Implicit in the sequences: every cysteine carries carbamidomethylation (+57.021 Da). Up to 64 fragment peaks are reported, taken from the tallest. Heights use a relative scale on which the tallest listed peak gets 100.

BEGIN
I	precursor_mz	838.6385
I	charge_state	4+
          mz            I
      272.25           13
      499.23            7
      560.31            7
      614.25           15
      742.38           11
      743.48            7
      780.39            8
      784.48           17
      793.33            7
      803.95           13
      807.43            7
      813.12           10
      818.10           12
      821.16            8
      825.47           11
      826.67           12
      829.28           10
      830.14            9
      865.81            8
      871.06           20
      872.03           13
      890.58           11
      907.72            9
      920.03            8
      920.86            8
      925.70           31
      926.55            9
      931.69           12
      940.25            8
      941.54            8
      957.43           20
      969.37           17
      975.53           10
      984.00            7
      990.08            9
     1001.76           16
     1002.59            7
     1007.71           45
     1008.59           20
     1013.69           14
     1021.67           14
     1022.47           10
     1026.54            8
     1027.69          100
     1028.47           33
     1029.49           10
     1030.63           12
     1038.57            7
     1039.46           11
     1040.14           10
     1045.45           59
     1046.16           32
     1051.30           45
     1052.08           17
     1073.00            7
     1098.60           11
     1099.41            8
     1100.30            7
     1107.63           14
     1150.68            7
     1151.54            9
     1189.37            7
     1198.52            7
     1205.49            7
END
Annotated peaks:
- y2, 272.25
- y4, 499.23
- y5, 614.25
- y6, 742.38
- y8, 957.43
- y23 3+, 931.69
- y25 3+, 1013.69
- y26 3+, 1051.30
- b5, 560.31
- b15 2+, 890.58
- b18 2+, 1073.00
- b20 2+, 1198.52
- y7-H2O, 825.47
- b8 or y23-H2O 3+, 925.70
- y6 13C, 743.48
Top hit: SLIDMYSDVLDELERYDSSYNTQDNLPR
Probability: 0.99
Runners-up: none close
Mods: none
Formula: C143H219N37O54S
Explained intensity: 23%
Bonds covered: 10 of 27
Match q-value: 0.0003
Precursor neutral mass: 3350.525 Da

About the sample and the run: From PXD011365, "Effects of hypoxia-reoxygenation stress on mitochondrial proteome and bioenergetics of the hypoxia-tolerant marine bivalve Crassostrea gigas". Sample organism: Magallana gigas. Sample conditions: material: gill mitochondria; extract: phosphoprotein-enriched mitochondrial proteins. The peptides come from proteins digested with trypsin. Fragment m/z values are accurate only to about 0.5.